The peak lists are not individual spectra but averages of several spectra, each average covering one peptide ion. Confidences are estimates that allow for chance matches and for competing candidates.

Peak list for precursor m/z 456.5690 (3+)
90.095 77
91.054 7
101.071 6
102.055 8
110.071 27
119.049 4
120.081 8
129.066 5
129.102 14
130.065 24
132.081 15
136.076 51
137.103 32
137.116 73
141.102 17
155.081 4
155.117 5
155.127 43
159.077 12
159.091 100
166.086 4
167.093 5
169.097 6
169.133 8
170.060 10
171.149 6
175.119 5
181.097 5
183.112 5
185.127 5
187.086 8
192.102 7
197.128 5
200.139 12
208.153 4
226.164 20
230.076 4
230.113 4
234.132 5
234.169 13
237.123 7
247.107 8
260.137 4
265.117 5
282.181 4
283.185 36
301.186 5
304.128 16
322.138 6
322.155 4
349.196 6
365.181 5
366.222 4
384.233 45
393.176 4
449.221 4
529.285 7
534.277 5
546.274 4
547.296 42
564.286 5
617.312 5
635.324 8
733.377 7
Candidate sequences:
1. APK[+8.0142]DNTWYTGAK[+8.0142] [0.99]
Calculated mass: 1366.6852 Da
Matched intensity: 63%
Protein match: Outer membrane protein A (ompA, P0A910)
Fragment ions:
m/z 159.091: imm(W)
m/z 137.116: y1-H2O
m/z 136.076: imm(Y)
m/z 384.233: y4
m/z 155.127: y1
m/z 547.296: y5
m/z 283.185: y3
m/z 226.164: y2
m/z 141.102: a2
m/z 304.128: int. YTG-H2O
m/z 234.169: int. PK[+8.0142]
m/z 159.077: int. TG
m/z 247.107: int. YT-H2O
m/z 635.324: b6
m/z 733.377: y6
m/z 529.285: y5-H2O
m/z 237.123: int. YT-CO
m/z 169.097: b2
m/z 101.071: int. GA-CO
m/z 322.138: int. YTG
m/z 349.196: int. PK[+8.0142]D
m/z 129.066: int. GA
m/z 617.312: b6-H2O
m/z 265.117: int. YT
m/z 564.286: int. PK[+8.0142]DNT
m/z 534.277: b5
m/z 208.153: y2-H2O
m/z 393.176: int. YTGA
m/z 230.076: int. DN
m/z 230.113: int. TGA
m/z 366.222: y4-H2O

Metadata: The sample was sourced from Escherichia coli. The method of fragmentation was HCD.